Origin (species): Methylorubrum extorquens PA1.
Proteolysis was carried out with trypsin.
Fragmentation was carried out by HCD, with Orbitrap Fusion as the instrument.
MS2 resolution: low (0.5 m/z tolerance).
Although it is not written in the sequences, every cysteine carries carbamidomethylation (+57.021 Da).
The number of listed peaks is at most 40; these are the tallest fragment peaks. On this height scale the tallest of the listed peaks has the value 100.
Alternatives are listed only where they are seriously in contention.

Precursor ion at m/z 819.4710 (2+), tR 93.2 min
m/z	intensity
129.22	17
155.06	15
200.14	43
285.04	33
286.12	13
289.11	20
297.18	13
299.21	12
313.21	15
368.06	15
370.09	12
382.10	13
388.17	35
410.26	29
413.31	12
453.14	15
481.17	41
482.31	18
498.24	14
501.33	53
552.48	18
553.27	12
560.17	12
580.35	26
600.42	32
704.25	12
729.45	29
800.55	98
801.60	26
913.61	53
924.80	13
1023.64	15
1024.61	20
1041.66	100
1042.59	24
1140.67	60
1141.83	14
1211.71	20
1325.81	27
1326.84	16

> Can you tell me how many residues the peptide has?
The peptide has 16 residues.

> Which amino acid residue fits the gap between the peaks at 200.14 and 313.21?
The step is 113.07; leucine or isoleucine (L/I) has residue mass 113.08 and matches it.

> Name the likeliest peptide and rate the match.
GAALNAVQIAEVLVNR
Conf.: almost certain, 99%
Other possibilities: nothing close

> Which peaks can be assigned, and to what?
129.22 -> b2 | 200.14 -> b3 | 289.11 -> y2 | 313.21 -> b4 | 388.17 -> y3 | 410.26 -> b5-NH3 | 498.24 -> b6 | 501.33 -> y4 | 580.35 -> b7-NH3 | 600.42 -> y5 | 729.45 -> y6 | 800.55 -> y7 | 801.60 -> y7 M+1 | 913.61 -> y8 | 1023.64 -> y9-H2O | 1024.61 -> y9-NH3 | 1041.66 -> y9 | 1042.59 -> y9 M+1 | 1140.67 -> y10 | 1141.83 -> y10 M+1 | 1211.71 -> y11 | 1325.81 -> y12 | 1326.84 -> y12 M+1

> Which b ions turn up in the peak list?
b2, b3, b4 and b6.

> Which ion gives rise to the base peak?
You are looking at y9 at m/z 1041.66, which corresponds to the last 9 residues (QIAEVLVNR), charge 1+.